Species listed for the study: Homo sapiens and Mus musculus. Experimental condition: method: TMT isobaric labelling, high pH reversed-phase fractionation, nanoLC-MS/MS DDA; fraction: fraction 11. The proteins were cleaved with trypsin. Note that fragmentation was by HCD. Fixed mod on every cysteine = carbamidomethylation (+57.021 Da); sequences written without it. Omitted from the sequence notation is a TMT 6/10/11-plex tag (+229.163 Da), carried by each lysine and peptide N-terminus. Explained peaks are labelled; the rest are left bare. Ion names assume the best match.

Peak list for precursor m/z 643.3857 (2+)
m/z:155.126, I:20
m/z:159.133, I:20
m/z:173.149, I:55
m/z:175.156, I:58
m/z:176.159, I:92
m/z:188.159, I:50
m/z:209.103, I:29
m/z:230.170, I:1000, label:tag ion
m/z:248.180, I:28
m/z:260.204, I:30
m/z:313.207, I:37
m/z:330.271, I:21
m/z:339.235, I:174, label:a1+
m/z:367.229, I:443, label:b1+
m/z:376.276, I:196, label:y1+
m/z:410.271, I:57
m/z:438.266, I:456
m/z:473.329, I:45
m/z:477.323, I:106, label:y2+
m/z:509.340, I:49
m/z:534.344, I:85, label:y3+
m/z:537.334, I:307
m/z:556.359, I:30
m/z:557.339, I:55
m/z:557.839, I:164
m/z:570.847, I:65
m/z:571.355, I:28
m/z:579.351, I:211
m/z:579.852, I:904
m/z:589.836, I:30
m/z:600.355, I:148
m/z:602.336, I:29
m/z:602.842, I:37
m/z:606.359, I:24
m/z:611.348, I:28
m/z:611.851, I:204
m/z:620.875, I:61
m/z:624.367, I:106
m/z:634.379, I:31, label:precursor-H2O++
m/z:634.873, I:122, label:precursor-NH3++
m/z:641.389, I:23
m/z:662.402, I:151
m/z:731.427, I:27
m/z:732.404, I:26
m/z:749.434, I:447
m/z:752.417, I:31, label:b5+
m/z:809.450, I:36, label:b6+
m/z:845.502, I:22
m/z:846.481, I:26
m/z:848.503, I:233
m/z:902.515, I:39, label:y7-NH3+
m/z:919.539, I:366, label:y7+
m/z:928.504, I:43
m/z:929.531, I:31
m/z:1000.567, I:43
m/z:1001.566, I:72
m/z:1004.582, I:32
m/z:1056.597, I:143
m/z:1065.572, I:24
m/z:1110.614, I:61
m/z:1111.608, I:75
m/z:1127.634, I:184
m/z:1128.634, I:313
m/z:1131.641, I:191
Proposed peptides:
1. HTGQVGTK (confidence 0.55)
2. HTGVQGTK (confidence 0.30)
Observed mass: 1284.757 Da